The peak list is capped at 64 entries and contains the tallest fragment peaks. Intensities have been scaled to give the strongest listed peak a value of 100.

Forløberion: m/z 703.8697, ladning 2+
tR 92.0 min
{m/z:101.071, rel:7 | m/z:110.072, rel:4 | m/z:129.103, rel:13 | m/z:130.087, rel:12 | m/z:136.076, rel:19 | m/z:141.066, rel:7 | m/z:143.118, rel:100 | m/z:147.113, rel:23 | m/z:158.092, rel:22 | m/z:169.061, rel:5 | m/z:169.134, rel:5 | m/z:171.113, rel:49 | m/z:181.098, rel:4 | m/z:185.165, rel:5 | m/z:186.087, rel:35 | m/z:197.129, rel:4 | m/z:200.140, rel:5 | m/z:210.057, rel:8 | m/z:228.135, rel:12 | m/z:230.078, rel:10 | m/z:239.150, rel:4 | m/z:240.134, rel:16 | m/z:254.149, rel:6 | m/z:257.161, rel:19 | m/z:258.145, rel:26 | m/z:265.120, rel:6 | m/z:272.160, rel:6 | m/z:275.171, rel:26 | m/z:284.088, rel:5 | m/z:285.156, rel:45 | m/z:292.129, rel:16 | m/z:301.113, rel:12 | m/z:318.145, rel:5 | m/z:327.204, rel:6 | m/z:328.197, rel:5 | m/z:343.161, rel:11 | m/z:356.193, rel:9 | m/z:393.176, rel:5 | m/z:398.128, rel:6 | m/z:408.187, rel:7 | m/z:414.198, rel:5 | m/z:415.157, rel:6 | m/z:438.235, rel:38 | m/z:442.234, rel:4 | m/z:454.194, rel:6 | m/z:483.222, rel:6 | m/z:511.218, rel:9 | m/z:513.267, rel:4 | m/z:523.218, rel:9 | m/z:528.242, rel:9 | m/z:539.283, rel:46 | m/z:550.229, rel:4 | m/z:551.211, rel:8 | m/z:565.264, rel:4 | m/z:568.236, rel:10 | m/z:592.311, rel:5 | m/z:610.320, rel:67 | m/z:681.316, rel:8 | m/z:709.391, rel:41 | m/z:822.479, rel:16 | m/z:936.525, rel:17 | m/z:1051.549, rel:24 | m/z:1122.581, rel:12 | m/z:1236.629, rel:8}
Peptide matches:
1. GLNADNLVATYQK, 99%
Elemental formula: C61H99N17O21; Theoretical neutral mass: 1405.7201 Da; Precursor error: +3.3 ppm; Explained intensity: 85%; Organism: Caenorhabditis elegans; Order not fixed by the main ion series: G1-L2
Explained peaks: 147.113 -> y1, 275.171 -> y2, 438.235 -> y3, 539.283 -> y4, 610.320 -> y5, 709.391 -> y6, 822.479 -> y7, 936.525 -> y8, 1051.549 -> y9, 1122.581 -> y10, 1236.629 -> y11, 171.113 -> b2, 285.156 -> b3, 356.193 -> b4, 129.103 -> y1-H2O, 130.087 -> y1-NH3, 258.145 -> y2-NH3, 592.311 -> y5-H2O, 454.194 -> b5-NH3, 568.236 -> b6-NH3, 681.316 -> b7-NH3, 143.118 -> a2, 257.161 -> a3, 328.197 -> a4, 158.092 -> int NA-CO, 186.087 -> int NA, 200.140 -> int LN-CO, 228.135 -> int LN, 230.078 -> int DN, 254.149 -> int VAT-H2O, 265.120 -> int TY, 272.160 -> int VAT, 292.129 -> int YQ, 301.113 -> int NAD, 327.204 -> int NLV, 343.161 -> int DNL, 393.176 -> int TYQ, 414.198 -> int LNAD, 415.157 -> int NADN, 101.071 -> immonium Q, 136.076 -> immonium Y

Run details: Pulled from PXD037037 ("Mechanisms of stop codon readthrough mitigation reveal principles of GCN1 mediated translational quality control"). Organisms in this study: Caenorhabditis elegans and Homo sapiens. Digestion: trypsin. These are HCD spectra acquired on Q Exactive HF.